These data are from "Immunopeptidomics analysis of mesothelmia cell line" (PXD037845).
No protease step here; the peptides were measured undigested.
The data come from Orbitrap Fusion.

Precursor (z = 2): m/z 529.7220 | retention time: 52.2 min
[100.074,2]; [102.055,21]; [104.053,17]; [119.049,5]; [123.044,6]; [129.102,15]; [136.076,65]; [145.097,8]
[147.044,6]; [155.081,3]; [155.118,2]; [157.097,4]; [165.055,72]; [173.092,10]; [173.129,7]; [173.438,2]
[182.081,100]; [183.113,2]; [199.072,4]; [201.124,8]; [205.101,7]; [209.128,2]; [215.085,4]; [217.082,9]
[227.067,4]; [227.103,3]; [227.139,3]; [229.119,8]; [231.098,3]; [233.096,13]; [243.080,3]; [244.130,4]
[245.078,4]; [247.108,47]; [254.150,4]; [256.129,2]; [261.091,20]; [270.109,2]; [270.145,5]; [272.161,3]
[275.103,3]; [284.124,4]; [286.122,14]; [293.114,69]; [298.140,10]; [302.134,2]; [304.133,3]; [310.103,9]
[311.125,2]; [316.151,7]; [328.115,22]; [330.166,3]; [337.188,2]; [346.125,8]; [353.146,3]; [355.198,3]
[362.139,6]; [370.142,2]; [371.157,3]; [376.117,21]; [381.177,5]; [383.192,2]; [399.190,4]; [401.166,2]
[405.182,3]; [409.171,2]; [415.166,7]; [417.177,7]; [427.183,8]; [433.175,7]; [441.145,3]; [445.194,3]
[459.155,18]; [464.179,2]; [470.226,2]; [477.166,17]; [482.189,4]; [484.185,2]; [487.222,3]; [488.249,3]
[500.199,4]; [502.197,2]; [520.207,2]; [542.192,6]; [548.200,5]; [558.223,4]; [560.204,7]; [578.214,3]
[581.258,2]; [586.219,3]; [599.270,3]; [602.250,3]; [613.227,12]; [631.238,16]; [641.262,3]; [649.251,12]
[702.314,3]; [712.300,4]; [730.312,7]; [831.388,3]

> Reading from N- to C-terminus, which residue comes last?
Tyrosine, Y.

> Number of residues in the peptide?
9 residues long.

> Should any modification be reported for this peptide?
Modifications to report: none.

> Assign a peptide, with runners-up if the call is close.
ATMEDTVEY
Assignment confidence: high, 99%

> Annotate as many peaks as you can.
102.055: imm. E
104.053: imm. M
136.076: imm. Y
145.097: a2
155.081: b2-H2O
173.092: b2
182.081: y1
286.122: b3-H2O
293.114: y2-H2O
298.140: internal DTV-H2O
304.133: b3
311.125: y2
316.151: internal DTV
328.115: internal EDT-H2O
330.166: internal TVE
346.125: internal EDT
362.139: internal TME
376.117: internal MED
405.182: a4
415.166: b4-H2O
433.175: b4
445.194: internal EDTV
477.166: internal TMED
520.207: a5
548.200: b5
631.238: b6-H2O
649.251: b6
730.312: b7-H2O

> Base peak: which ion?
The annotation at m/z 182.081 is y1, which stands for the last residue (Y), charge 1+.

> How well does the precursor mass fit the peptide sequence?
We calculate m/z 529.7210, so the error is +1.9 ppm.

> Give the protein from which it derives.
Protein ecdysoneless homolog (ECD, O95905), residues 8 to 16.